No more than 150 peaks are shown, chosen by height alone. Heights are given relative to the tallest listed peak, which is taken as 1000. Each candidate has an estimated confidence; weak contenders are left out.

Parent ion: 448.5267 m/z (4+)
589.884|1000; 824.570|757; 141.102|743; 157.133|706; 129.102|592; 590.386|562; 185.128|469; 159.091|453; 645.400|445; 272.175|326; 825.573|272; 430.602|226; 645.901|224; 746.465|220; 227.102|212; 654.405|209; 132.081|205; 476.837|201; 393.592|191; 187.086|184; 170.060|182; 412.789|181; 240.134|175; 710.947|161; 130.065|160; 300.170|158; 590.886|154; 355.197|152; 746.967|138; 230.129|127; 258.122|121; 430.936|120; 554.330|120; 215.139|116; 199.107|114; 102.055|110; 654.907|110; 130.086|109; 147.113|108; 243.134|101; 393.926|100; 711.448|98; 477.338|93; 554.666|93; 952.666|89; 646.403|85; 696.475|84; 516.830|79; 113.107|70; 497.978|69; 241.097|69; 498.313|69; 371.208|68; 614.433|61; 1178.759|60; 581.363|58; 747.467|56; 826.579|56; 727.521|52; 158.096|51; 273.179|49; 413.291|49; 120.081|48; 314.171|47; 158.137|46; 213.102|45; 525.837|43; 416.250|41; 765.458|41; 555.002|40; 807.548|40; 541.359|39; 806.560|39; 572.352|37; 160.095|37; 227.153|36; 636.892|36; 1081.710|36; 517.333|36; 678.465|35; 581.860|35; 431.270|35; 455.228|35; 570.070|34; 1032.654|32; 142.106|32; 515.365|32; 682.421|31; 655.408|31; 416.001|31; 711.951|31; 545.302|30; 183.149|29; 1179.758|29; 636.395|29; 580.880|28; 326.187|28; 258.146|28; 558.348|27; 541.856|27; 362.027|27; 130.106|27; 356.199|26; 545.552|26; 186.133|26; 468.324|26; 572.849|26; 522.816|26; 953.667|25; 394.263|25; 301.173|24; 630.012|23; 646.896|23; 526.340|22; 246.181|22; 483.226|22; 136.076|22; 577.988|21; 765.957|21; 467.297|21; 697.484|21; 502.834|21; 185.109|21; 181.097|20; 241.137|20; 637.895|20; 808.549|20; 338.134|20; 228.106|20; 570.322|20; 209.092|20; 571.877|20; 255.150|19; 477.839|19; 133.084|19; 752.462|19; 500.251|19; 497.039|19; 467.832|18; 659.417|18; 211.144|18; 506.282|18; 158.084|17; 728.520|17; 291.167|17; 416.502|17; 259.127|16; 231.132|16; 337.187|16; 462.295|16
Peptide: LWALEPEKPLVRLVK
Match probability: 99%
Not ruled out: none
Calculated monoisotopic mass: 1790.0818 Da
Mass error: -2.3 ppm
Explained intensity: 74%
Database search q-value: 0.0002
Measured neutral mass: 1790.078 Da
Termini: one end was not made by the enzyme
Stretches of unproven order: L1-W2, R12-L13
Labelled peaks: 147.113 = y1, 246.181 = y2, 515.365 = y4, 614.433 = y5, 727.521 = y6, 824.570 = y7, 412.789 = y7^2+, 952.666 = y8, 476.837 = y8^2+, 1081.710 = y9, 541.359 = y9^2+, 1178.759 = y10, 589.884 = y10^2+, 393.592 = y10^3+, 654.405 = y11^2+, 710.947 = y12^2+, 746.465 = y13^2+, 497.978 = y13^3+, 300.170 = b2, 371.208 = b3, 129.102 = y1-18, 130.086 = y1-17, 807.548 = y7-17, 468.324 = y8-17^2+, 580.880 = y10-18^2+, 645.400 = y11-18^2+, 272.175 = a2, 157.133 = internal-AL-28, 183.149 = internal-PL-28, 185.128 = internal-AL, 199.107 = internal-EP-28, 209.092 = internal-EP-18, 211.144 = internal-PL, 215.139 = internal-LE-28, 227.102 = internal-EP, 230.129 = internal-WA-28, 240.134 = internal-EK-18, 243.134 = internal-LE, 258.122 = internal-WA, 258.146 = internal-EK, 314.171 = internal-ALE, 337.187 = internal-PEK-18, 355.197 = internal-PEK, 500.251 = internal-WALE, 678.465 = internal-PLVRLV, 102.055 = imm(E), 159.091 = imm(W), 130.106 = y1-18 13C, 158.137 = internal-AL-28 13C, 160.095 = imm(W) 13C, 186.133 = internal-AL 13C, 228.106 = internal-EP 13C, 231.132 = internal-WA-28 13C, 241.137 = internal-EK-18 13C, 259.127 = internal-WA 13C, 273.179 = a2 13C, 301.173 = b2 13C, 356.199 = internal-PEK 13C, 393.926 = y10^3+ 13C, 394.263 = y10^3+ 13C2, 413.291 = y7^2+ 13C, 477.338 = y8^2+ 13C, 477.839 = y8^2+ 13C2, 498.313 = y13^3+ 13C, 541.856 = y9^2+ 13C, 590.386 = y10^2+ 13C, 590.886 = y10^2+ 13C2, 645.901 = y11-18^2+ 13C, 646.403 = y11-18^2+ 13C2, 654.907 = y11^2+ 13C, 655.408 = y11^2+ 13C2, 711.448 = y12^2+ 13C, 711.951 = y12^2+ 13C2, 728.520 = y6 13C, 746.967 = y13^2+ 13C, 747.467 = y13^2+ 13C2, 808.549 = y7-17 13C, 825.573 = y7 13C, 826.579 = y7 13C2, 953.667 = y8 13C, 1179.758 = y10 13C

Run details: The sample material stems from Homo sapiens. Sample conditions: material: brain; extract: sarkosyl-insoluble fraction; method: label-free LC-MS/MS, Q Exactive Plus. For digestion, trypsin was used. Fragmented by HCD.